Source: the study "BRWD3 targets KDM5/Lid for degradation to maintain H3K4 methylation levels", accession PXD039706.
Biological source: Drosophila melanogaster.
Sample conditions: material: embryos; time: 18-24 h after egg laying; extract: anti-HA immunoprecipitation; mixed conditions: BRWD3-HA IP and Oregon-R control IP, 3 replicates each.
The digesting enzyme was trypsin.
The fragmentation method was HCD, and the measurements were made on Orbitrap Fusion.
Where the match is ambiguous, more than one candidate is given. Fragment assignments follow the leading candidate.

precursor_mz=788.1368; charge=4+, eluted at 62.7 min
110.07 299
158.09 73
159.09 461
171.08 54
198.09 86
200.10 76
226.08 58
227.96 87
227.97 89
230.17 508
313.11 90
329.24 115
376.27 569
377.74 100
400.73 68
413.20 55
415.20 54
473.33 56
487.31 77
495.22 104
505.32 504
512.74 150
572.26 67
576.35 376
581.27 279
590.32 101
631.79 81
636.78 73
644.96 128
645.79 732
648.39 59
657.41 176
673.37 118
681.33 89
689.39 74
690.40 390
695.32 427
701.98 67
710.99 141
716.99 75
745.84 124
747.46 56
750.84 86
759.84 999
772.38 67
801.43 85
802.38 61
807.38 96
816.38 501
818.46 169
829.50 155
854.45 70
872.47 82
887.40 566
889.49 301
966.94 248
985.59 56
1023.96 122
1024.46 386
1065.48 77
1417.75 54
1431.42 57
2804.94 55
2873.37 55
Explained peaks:
- y1 +K[TMT6plex], 376.27
- y2 +E, 505.32
- y3 +A, 576.35
- y4 +N, 690.40
- y5 +Q, 818.46
- y6 +A, 889.49
- b6, 772.38
- b7 +D, 887.40
- b8 +H, 1024.46
- b8(2+), 512.74
- b9(2+) +H, 581.27
- b10(2+) +E, 645.79
- b11(2+) +V, 695.32
- b12(2+) +E, 759.84
- b13(2+) +L, 816.38
- b15(2+) +WD, 966.94
- b15(3+), 644.96
- b16(2+) +N, 1023.96
- y2-H2O, 487.31
- y4-NH3, 673.37
- y5-NH3, 801.43
- y5-H2O(2+), 400.73
- y6-NH3, 872.47
- b9-H2O(2+), 572.26
- b10-H2O(2+), 636.78
- b12-H2O(2+), 750.84
- b13-H2O(2+), 807.38
- b17-H2O(2+), 1065.48
- AQ internal, 200.10
- LWD internal, 415.20
- HEVE internal, 495.22
- imm(H), 110.07
- imm(W), 159.09
- intact tag, 230.17
Peptide call: [TMT6plex]-GGNANEDHHEVELWDNTIAQNAEK[TMT6plex]
Match confidence: near certain, 99%
Alternative assignments: n/a
Molecular formula: C128[13C]8H207N37[15N]2O47; Theoretical neutral mass: 3148.5216 Da; Error: -1.1 ppm; Explained intensity: 79%; Backbone bonds with an ion: 16 of 23; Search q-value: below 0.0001; Taxon: Drosophila melanogaster; Observed mass: 3148.518 Da; Residues the ladder does not order: G1-E6, W14-D15, T17-I18